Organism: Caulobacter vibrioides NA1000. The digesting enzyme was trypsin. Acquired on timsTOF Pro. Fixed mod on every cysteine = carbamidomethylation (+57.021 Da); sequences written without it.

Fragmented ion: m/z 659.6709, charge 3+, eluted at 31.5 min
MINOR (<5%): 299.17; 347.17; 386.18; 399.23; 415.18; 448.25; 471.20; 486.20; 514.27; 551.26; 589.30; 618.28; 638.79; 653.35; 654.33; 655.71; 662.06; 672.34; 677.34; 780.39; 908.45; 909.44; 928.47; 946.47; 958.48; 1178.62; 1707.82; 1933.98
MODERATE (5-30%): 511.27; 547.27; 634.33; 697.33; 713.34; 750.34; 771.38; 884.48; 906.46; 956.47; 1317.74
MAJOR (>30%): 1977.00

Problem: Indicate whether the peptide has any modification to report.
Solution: No reportable modification.

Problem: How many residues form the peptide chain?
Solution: Residue count: 16.

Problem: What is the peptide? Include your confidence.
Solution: LREDAELEHIHWATTR [confident, 99%]

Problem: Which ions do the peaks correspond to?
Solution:
399.23	b3
448.25	y4
511.27	y8^2
514.27	b4
547.27	b9^2
634.33	y5
672.34	b11^2
697.33	b6-17
771.38	y6
884.48	y7
956.47	b8
1707.82	y14
1977.00	precursor

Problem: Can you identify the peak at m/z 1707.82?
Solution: m/z 1707.82 is due to y14, that is, the last 14 residues (EDAELEHIHWATTR), charge 1+.